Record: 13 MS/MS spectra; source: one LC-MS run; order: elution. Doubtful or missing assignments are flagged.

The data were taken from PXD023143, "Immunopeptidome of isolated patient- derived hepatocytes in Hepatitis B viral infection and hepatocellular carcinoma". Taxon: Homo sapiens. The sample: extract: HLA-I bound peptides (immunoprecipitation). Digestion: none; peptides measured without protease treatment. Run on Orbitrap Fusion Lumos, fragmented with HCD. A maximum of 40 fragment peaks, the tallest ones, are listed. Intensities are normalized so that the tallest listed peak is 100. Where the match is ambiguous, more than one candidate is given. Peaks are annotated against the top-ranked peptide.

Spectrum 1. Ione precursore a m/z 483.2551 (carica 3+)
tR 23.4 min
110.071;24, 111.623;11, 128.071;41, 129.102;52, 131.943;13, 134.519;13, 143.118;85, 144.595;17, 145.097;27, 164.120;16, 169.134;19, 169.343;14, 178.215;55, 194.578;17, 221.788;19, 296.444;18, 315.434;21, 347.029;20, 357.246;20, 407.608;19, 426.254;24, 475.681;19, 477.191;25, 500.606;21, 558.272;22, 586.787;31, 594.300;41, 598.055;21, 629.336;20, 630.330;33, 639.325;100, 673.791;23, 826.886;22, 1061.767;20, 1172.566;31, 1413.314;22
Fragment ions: none
Peptide call: unidentified

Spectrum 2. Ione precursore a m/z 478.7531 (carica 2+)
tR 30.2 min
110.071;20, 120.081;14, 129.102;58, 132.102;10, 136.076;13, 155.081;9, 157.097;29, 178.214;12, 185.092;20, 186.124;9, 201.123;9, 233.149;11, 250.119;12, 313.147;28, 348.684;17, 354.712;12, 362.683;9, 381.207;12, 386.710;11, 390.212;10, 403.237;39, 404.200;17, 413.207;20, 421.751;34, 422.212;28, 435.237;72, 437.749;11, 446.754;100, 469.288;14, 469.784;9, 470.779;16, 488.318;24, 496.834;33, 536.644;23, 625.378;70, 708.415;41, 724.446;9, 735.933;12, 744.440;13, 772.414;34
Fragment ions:
| m/z | ion |
|---|---|
| 110.071 | imm H |
| 132.102 | y1+ |
| 157.097 | a2+ |
| 185.092 | b2+ |
| 233.149 | y2+ |
| 313.147 | b5++ |
| 354.712 | y6-CH4SO++ |
| 362.683 | b6++ |
| 386.710 | y6++ |
| 403.237 | y7-CH4SO++ |
| 404.200 | b7-H2O++ |
| 413.207 | b7++ |
| 435.237 | y7++ |
| 446.754 | parent-CH4SO++ |
| 488.318 | y4+ |
| 625.378 | y5+ |
| 708.415 | y6-CH4SO+ |
| 772.414 | y6+ |
Peptide call: SPM(+15.99)HRVTL, 99%
Elemental formula: C40H69N13O12S
Matched intensity: 60%
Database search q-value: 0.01

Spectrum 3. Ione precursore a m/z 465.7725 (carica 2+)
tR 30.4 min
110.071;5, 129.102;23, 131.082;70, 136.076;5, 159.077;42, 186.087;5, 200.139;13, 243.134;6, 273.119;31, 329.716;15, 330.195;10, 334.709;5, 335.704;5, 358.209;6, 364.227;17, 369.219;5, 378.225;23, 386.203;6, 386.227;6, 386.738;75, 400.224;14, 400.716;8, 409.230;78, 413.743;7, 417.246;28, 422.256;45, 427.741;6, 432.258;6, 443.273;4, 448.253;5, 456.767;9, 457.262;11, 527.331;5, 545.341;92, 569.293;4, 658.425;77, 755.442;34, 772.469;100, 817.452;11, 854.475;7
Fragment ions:
| m/z | ion |
|---|---|
| 131.082 | a2+ |
| 159.077 | b2+ |
| 186.087 | AN internal |
| 243.134 | y2-H2O+ |
| 273.119 | b3+ |
| 329.716 | y5++ |
| 335.704 | b6++ |
| 358.209 | a4+ |
| 378.225 | y6-NH3++ |
| 386.203 | b4+ |
| 386.738 | y6++ |
| 400.224 | b7++ |
| 413.743 | y7-NH3++ |
| 417.246 | y3+ |
| 422.256 | y7++ |
| 456.767 | parent-H2O++ |
| 457.262 | parent-NH3++ |
| 527.331 | y4-H2O+ |
| 545.341 | y4+ |
| 658.425 | y5+ |
| 755.442 | y6-NH3+ |
| 772.469 | y6+ |
Peptide call: SANLKREL, 98%
Elemental formula: C39H71N13O13
Matched intensity: 76%
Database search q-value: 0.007

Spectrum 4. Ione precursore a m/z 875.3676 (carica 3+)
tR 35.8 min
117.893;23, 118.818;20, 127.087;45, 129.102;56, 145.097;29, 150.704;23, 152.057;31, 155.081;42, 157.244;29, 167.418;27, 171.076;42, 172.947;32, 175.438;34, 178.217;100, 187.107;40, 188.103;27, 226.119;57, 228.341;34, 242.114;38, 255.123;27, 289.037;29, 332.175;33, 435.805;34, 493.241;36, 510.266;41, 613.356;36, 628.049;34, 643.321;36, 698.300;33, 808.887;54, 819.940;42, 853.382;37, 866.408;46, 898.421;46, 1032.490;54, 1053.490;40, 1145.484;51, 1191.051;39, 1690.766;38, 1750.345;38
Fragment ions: none
Peptide call: unassigned

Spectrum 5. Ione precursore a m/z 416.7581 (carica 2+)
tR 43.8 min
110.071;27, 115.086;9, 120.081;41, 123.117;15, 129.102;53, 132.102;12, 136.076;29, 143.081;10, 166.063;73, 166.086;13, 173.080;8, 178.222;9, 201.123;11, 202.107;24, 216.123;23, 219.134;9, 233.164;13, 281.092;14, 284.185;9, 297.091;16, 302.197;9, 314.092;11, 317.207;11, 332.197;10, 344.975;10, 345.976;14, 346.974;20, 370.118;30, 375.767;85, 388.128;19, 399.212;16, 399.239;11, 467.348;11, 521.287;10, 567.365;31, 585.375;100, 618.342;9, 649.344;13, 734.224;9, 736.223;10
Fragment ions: none
Peptide call: no confident match

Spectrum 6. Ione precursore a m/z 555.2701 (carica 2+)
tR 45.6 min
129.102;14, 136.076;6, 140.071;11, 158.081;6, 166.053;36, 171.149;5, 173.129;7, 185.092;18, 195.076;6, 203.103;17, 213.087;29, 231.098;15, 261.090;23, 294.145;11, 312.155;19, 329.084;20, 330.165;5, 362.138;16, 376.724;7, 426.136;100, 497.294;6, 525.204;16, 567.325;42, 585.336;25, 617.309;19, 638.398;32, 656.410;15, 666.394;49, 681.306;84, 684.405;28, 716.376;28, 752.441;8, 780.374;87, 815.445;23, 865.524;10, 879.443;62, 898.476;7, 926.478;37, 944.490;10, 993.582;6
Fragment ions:
| m/z | ion |
|---|---|
| 166.053 | y1+ |
| 231.098 | y2-CH4SO+ |
| 261.090 | ME internal |
| 312.155 | SLE-H2O internal |
| 330.165 | SLE internal |
| 362.138 | y3-CH4SO+ |
| 426.136 | y3+ |
| 525.204 | y4+ |
| 567.325 | b5-H2O+ |
| 585.336 | b5+ |
| 617.309 | y5-CH4SO+ |
| 656.410 | a6+ |
| 666.394 | b6-H2O+ |
| 681.306 | y5+ |
| 684.405 | b6+ |
| 815.445 | b7+ |
| 926.478 | b8-H2O+ |
| 944.490 | b8+ |
Peptide call: VSLERVMEM(+15.99), 75%

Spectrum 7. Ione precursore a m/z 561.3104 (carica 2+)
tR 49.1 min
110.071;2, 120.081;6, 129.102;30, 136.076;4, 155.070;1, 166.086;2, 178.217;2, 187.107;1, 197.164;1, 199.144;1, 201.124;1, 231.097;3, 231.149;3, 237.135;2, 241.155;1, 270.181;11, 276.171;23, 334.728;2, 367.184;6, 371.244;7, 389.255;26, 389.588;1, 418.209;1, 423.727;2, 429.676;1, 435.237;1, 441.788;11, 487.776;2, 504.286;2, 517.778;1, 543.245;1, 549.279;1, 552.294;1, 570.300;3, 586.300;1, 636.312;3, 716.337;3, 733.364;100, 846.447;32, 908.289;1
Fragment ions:
| m/z | ion |
|---|---|
| 120.081 | imm F |
| 136.076 | imm Y |
| 276.171 | b2+ |
| 367.184 | y6++ |
| 371.244 | b3-H2O+ |
| 389.255 | b3+ |
| 418.209 | y3-NH3+ |
| 423.727 | y7++ |
| 435.237 | y3+ |
| 487.776 | y8++ |
| 549.279 | y4+ |
| 636.312 | y5+ |
| 716.337 | y6-NH3+ |
| 733.364 | y6+ |
| 846.447 | y7+ |
Peptide call: FKIPSNPRY, 98%
Elemental formula: C53H80N14O13
Matched intensity: 71%
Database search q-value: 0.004

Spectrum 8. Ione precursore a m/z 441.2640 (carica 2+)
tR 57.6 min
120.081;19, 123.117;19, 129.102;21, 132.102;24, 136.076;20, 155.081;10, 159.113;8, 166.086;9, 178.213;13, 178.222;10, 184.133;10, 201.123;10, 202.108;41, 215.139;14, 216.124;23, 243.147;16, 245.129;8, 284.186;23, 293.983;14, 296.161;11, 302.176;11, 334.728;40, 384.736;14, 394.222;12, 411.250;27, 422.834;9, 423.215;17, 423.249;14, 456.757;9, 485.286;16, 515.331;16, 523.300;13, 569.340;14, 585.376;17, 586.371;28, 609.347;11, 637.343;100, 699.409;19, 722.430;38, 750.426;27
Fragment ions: none
Peptide call: unknown

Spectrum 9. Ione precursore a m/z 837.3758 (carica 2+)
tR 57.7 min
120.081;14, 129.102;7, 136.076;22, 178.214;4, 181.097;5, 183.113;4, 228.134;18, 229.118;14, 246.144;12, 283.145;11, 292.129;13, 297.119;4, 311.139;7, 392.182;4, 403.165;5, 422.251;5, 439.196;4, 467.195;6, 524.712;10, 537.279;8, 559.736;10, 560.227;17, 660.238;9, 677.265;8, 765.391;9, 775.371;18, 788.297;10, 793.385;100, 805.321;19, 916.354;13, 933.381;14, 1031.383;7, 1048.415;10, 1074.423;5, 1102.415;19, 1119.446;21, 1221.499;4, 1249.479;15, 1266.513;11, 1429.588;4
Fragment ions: none
Peptide call: no confident match

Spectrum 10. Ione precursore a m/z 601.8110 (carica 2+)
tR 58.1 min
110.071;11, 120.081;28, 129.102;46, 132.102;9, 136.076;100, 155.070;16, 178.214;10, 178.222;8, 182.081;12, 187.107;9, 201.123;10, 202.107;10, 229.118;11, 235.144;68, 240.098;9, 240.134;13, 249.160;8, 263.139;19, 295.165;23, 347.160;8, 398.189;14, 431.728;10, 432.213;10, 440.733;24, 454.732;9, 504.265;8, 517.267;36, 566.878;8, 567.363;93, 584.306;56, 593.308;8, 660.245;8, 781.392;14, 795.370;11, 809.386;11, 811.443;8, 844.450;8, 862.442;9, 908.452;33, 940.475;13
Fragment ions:
| m/z | ion |
|---|---|
| 132.102 | y1+ |
| 136.076 | imm Y |
| 235.144 | a2+ |
| 263.139 | b2+ |
| 295.165 | y2+ |
| 398.189 | b6++ |
| 454.732 | b7++ |
| 795.370 | b6+ |
| 811.443 | y6+ |
| 844.450 | b7-CH4SO+ |
| 908.452 | b7+ |
| 940.475 | y7+ |
Peptide call: VYEKQM(+15.99)LYL, 90%
Elemental formula: C56H87N11O16S
Matched intensity: 38%
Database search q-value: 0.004

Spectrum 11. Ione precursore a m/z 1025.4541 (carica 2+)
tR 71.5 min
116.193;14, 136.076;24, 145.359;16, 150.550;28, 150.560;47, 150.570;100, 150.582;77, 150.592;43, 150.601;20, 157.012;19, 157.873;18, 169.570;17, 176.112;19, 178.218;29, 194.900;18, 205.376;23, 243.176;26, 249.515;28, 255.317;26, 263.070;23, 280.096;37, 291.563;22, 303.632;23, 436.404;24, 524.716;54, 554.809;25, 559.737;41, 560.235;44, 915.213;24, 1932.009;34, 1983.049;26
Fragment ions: none
Peptide call: no confident match

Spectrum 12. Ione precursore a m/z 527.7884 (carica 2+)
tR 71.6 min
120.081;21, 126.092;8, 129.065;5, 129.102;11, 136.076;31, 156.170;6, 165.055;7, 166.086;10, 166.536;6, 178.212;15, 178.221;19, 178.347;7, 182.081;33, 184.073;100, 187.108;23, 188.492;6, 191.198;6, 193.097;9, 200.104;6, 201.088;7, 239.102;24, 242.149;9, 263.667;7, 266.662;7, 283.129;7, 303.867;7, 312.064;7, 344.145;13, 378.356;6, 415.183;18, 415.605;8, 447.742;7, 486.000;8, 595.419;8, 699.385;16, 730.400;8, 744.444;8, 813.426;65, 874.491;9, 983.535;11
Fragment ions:
| m/z | ion |
|---|---|
| 120.081 | imm F |
| 129.065 | b2+ |
| 136.076 | imm Y |
| 182.081 | y1+ |
| 242.149 | b3+ |
| 283.129 | y2+ |
| 699.385 | y5+ |
| 813.426 | y6+ |
| 983.535 | y8+ |
Peptide call: AGLNFRITY, 95%
Elemental formula: C49H75N13O13
Matched intensity: 34%
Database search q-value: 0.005

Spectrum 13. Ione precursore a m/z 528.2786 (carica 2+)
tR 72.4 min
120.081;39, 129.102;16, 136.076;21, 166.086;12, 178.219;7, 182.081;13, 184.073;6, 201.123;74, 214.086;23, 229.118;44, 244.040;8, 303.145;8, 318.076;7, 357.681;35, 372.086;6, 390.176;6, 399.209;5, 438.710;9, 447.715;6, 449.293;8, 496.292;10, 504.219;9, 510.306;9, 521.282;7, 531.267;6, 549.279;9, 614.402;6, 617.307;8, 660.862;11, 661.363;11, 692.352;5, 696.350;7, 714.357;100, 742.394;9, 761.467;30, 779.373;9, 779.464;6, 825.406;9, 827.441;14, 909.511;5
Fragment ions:
| m/z | ion |
|---|---|
| 120.081 | imm F |
| 166.086 | y1+ |
| 201.123 | a2+ |
| 229.118 | b2+ |
| 303.145 | y2+ |
| 357.681 | y6++ |
| 390.176 | y3+ |
| 504.219 | y4+ |
| 549.279 | PINSH internal |
| 617.307 | y5+ |
| 696.350 | y6-H2O+ |
| 714.357 | y6+ |
| 827.441 | y7+ |
Peptide call: DIIPINSHF, 99%
Elemental formula: C49H74N12O14
Matched intensity: 58%
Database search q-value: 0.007